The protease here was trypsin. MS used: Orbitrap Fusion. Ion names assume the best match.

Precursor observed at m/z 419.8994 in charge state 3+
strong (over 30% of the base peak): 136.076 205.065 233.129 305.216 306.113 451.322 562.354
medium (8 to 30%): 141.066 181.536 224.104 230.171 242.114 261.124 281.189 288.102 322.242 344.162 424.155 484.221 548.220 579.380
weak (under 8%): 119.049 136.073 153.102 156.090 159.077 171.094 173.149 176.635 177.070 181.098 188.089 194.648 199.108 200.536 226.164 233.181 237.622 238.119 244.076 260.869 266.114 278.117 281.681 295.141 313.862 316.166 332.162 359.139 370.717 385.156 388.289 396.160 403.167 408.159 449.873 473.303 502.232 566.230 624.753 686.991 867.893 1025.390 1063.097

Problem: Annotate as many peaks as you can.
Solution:
451.322 → y1 +K[TMTpro]
226.164 → y1++
579.380 → y2 +Q
205.065 → b2 +M[Oxidation]G
306.113 → b3 +T
403.167 → b4 +P
566.230 → b5 +Y
562.354 → y2-NH3
281.681 → y2-NH3++
141.066 → b2-CH4SO
242.114 → b3-CH4SO
288.102 → b3-H2O
385.156 → b4-H2O
502.232 → b5-CH4SO
548.220 → b5-H2O
177.070 → a2
278.117 → a3
159.077 → internal GT
181.098 → internal TP-H2O
199.108 → internal TP
233.129 → internal PY-CO
261.124 → internal PY
136.076 → imm(Y)
305.216 → whole tag

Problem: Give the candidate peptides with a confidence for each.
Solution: M[Oxidation]GTPYLQK[TMTpro]
Confidence in the match: 99%